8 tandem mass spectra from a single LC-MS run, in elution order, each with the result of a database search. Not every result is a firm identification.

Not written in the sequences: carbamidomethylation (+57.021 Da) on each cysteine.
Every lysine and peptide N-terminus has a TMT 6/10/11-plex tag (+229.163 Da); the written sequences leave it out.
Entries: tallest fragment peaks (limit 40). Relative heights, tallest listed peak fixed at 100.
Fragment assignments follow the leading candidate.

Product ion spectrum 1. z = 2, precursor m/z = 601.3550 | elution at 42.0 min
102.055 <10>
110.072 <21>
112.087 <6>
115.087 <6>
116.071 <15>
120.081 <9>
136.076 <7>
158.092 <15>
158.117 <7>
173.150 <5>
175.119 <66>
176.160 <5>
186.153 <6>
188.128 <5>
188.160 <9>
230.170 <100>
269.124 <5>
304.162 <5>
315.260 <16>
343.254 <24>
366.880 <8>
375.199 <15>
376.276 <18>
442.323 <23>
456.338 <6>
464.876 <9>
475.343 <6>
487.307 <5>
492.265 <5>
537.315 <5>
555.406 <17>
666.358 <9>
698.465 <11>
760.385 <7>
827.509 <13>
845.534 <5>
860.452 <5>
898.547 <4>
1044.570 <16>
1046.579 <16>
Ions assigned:
- 175.119: y1
- 304.162: y2
- 375.199: y3
- 760.385: y6
- 343.254: b1
- 442.323: b2
- 555.406: b3
- 698.465: b4
- 827.509: b5
- 898.547: b6
- 158.092: y1-NH3
- 315.260: a1
- 102.055: immonium E
- 112.087: immonium R-NH3
- 230.170: cleaved tag
Interpretation: LVIE(me)EAER (strong, 85%)
PTMs: methylation on E4; Precursor mass error: +3.1 ppm; Share of listed intensity explained: 61%; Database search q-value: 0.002; From protein: T-complex protein 1 subunit delta (Cct4, P80315); Location: 396-403

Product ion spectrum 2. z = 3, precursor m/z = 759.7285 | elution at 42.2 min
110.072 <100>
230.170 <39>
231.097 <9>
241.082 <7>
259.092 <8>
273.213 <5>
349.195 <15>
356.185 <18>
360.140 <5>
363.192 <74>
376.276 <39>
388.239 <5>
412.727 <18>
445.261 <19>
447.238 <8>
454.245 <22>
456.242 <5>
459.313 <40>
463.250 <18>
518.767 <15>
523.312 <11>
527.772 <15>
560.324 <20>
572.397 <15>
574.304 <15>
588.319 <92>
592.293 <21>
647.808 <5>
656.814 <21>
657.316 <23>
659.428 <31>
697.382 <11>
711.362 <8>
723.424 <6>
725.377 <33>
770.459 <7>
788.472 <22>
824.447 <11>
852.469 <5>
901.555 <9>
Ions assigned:
- 376.276: y1
- 523.312: y2
- 723.424: y4
- 852.469: y5
- 388.239: b2
- 445.261: b3
- 588.319: b4
- 725.377: b5
- 363.192: b5(2+)
- 824.447: b6
- 412.727: b6(2+)
- 463.250: b7(2+)
- 527.772: b8(2+)
- 592.293: b9(2+)
- 656.814: b10(2+)
- 459.313: y2-CH4SO
- 572.397: y3-CH4SO
- 659.428: y4-CH4SO
- 788.472: y5-CH4SO
- 901.555: y6-CH4SO
- 454.245: b7-H2O(2+)
- 518.767: b8-H2O(2+)
- 647.808: b10-H2O(2+)
- 273.213: a1
- 560.324: a4
- 697.382: a5
- 231.097: int TE
- 241.082: int EE-H2O
- 259.092: int EE
- 360.140: int TEE
- 110.072: immonium H
- 230.170: cleaved tag
- 657.316: b10(2+) iso1
Interpretation: ASGE(me)HVTEEEIESLM(ox)K (strong, 90%)
PTMs: methylation on E4 and oxidation on M15; Precursor mass error: +1.1 ppm; Share of listed intensity explained: 91%; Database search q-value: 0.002; From protein: Troponin C, skeletal muscle (Tnnc2, P20801); Location: 122-137

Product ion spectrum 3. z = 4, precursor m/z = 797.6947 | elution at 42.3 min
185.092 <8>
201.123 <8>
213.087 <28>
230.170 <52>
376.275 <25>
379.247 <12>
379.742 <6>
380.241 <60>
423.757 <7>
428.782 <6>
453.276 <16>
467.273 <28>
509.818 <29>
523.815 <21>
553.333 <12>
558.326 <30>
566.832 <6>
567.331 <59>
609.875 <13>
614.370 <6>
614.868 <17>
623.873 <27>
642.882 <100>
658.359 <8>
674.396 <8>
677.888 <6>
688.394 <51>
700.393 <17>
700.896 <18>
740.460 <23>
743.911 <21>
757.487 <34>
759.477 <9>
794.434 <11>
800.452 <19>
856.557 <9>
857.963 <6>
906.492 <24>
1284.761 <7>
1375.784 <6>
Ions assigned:
- 376.275: y1
- 757.487: y4
- 379.247: y4(2+)
- 856.557: y5
- 428.782: y5(2+)
- 614.370: y9(2+)
- 1284.761: y10
- 642.882: y10(2+)
- 700.393: y11(2+)
- 743.911: y12(2+)
- 800.452: y13(2+)
- 857.963: y14(2+)
- 906.492: y15(2+)
- 759.477: b3
- 380.241: b3(2+)
- 423.757: b4(2+)
- 467.273: b5(2+)
- 523.815: b6(2+)
- 567.331: b7(2+)
- 623.873: b8(2+)
- 1375.784: b9
- 688.394: b9(2+)
- 794.434: b11(2+)
- 740.460: y4-NH3
- 558.326: b7-H2O(2+)
- 614.868: b8-H2O(2+)
- 185.092: int PD-CO
- 201.123: int SI
- 213.087: int PD
- 230.170: cleaved tag
- 700.896: y11(2+) iso1
Interpretation: GKDSSISLEPDLSN(deam)GGSNIVPQRK as its M+1 isotope (strong, 90%)
PTMs: deamidation on N14; Share of listed intensity explained: 88%; From protein: Cardiomyopathy-associated protein 5 (Cmya5, Q70KF4); Location: 262-285

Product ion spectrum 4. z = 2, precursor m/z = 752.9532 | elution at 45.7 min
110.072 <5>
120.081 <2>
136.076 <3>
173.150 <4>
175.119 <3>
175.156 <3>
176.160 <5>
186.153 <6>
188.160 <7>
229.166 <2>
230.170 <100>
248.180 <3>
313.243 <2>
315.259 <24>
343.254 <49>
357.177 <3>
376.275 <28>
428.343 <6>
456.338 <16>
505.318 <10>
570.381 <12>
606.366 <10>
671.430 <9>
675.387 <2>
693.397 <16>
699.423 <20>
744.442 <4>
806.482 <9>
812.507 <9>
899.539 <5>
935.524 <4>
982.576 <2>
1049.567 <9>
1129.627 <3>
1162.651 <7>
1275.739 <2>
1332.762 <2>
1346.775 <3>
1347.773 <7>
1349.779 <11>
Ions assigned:
- 376.275: y1
- 505.318: y2
- 606.366: y3
- 693.397: y4
- 806.482: y5
- 935.524: y6
- 1049.567: y7
- 1162.651: y8
- 343.254: b1
- 456.338: b2
- 570.381: b3
- 699.423: b4
- 812.507: b5
- 899.539: b6
- 1129.627: b8
- 675.387: y4-H2O
- 982.576: b7-H2O
- 315.259: a1
- 428.343: a2
- 671.430: a4
- 744.442: p-NH3(2+)
- 357.177: int INE
- 230.170: cleaved tag
Interpretation: LINELSTQ(deam)K (very strong, 99%)
PTMs: deamidation on Q8; Precursor mass error: +0.3 ppm; Share of listed intensity explained: 83%; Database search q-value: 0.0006; From protein: Myosin-4 (Myh4, Q5SX39); Location: 1273-1281

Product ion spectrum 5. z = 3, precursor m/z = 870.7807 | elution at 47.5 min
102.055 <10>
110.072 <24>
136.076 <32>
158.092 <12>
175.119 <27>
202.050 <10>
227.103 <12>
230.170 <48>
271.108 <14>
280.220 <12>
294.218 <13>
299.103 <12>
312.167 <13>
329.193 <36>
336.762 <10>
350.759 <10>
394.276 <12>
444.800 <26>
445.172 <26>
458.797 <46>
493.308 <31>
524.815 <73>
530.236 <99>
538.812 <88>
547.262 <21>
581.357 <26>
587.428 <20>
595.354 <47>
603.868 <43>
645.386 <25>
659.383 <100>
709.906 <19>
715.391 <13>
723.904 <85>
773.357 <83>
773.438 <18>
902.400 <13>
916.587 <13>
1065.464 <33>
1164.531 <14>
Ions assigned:
- 175.119: y1
- 329.193: y3
- 547.262: y4
- 773.357: y6
- 902.400: y7
- 1065.464: y8
- 1164.531: y9
- 587.428: b1
- 294.218: b1(2+)
- 350.759: b2(2+)
- 394.276: b3(2+)
- 916.587: b4
- 458.797: b4(2+)
- 538.812: b5(2+)
- 595.354: b6(2+)
- 659.383: b7(2+)
- 723.904: b8(2+)
- 773.438: b9(2+)
- 158.092: y1-NH3
- 312.167: y3-NH3
- 530.236: y4-NH3
- 715.391: b8-NH3(2+)
- 227.103: int EP
- 445.172: int PEW(diox)
- 102.055: immonium E
- 136.076: immonium Y
- 230.170: cleaved tag
Interpretation: KLSECLQEVYEPEW(diox)PGR (strong, 90%)
PTMs: dioxidation on W14; Precursor mass error: +0.1 ppm; Share of listed intensity explained: 74%; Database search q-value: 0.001; From protein: Myc box-dependent-interacting protein 1 (Bin1, O08539); Location: 81-97

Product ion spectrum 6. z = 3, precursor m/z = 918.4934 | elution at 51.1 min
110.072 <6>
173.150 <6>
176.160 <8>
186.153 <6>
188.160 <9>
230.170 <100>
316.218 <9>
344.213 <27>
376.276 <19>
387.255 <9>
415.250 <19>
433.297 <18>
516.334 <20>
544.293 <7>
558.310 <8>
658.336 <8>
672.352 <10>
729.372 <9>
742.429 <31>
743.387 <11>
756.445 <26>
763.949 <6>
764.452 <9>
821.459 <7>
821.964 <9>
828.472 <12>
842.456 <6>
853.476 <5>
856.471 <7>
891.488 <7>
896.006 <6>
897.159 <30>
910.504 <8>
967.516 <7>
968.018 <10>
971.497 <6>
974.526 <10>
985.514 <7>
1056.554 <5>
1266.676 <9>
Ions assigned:
- 376.276: y1
- 433.297: y2
- 344.213: b1
- 415.250: b2
- 544.293: b3
- 658.336: b4
- 729.372: b5
- 842.456: b6
- 985.514: b7
- 1056.554: b8
- 763.949: b10(2+)
- 828.472: b11(2+)
- 974.526: b13(2+)
- 516.334: y3-CH4SO
- 742.429: y5-CH4SO
- 316.218: a1
- 387.255: a2
- 897.159: p-CH4SO(3+)
- 230.170: cleaved tag
- 764.452: b10(2+) iso1
Interpretation: NAENAIE(me)ALKEYEPEM(ox)GK (weak, 45%) or NAE(me)NAIEALKEYEPEM(ox)GK (very weak, 30%) or NAE(me)NAIEALKEYEP(ox)EMGK (very weak, 5%)
Localization is not certain.

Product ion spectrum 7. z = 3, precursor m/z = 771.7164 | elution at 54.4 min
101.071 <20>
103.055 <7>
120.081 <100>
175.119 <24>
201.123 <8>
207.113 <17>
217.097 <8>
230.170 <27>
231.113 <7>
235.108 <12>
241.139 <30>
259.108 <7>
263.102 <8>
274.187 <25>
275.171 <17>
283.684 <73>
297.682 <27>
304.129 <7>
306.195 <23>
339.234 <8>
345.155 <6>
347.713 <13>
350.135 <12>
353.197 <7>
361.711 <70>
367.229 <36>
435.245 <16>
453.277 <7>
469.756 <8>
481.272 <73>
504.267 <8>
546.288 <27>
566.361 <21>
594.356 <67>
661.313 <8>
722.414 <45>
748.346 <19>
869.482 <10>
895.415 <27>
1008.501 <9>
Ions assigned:
- 175.119: y1
- 274.187: y2
- 546.288: y4
- 661.313: y5
- 748.346: y6
- 895.415: y7
- 1008.501: y8
- 367.229: b1
- 481.272: b2
- 241.139: b2(2+)
- 594.356: b3
- 297.682: b3(2+)
- 722.414: b4
- 361.711: b4(2+)
- 869.482: b5
- 435.245: b5(2+)
- 353.197: b4-NH3(2+)
- 469.756: b6-H2O(2+)
- 339.234: a1
- 453.277: a2
- 566.361: a3
- 207.113: int FS-CO
- 217.097: int FS-H2O
- 235.108: int FS
- 263.102: int FD
- 350.135: int SFD
- 101.071: immonium Q
- 120.081: immonium F
- 230.170: cleaved tag
Interpretation: HNIQFSSFDIFSDE(me)EVR (weak, 45%) or HNIQFSSFDIFSDEE(me)VR (weak, 45%)
Localization is not certain.
From protein: Glutaredoxin-3 (Glrx3, Q9CQM9); Location: 174-190

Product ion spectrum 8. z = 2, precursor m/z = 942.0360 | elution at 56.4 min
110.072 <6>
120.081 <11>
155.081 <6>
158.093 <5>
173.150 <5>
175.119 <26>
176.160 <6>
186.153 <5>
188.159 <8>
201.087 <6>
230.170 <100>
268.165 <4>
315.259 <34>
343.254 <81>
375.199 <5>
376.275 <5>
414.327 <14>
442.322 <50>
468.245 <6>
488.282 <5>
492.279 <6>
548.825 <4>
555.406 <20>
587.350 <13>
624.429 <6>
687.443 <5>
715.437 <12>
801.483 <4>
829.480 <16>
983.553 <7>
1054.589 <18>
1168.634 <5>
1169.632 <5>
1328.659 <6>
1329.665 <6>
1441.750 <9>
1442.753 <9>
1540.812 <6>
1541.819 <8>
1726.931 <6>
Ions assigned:
- 175.119: y1
- 375.199: y3
- 488.282: y4
- 587.350: y5
- 1054.589: y10
- 1168.634: y11
- 1328.659: y12
- 1441.750: y13
- 1540.812: y14
- 343.254: b1
- 442.322: b2
- 555.406: b3
- 715.437: b4
- 829.480: b5
- 983.553: b7
- 158.093: y1-NH3
- 315.259: a1
- 414.327: a2
- 687.443: a4
- 801.483: a5
- 155.081: int PG
- 201.087: int AE
- 268.165: int PGL
- 468.245: int PGLAE
- 230.170: cleaved tag
- 1169.632: y11 iso1
- 1329.665: y12 iso1
- 1442.753: y13 iso1
- 1541.819: y14 iso1
Interpretation: LVLCNPGLAEVIAER (very strong, 99%)
PTMs: only the fixed ones; Precursor mass error: +1.3 ppm; Share of listed intensity explained: 88%; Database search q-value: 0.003; From protein: Glycogen phosphorylase, muscle form (Pygm, Q9WUB3); Location: 493-507

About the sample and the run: Species of origin: Mus musculus. The sample: strain: C57BL/6 background; material: tibialis anterior muscle; health: mixed: healthy and Duchenne muscular dystrophy models; multiplexed genotypes: wild type, mdx, mdx52 (3 mice each); fraction: IEF fraction 55. Digestion was done with trypsin. Instrument: Q Exactive (fragmentation by HCD).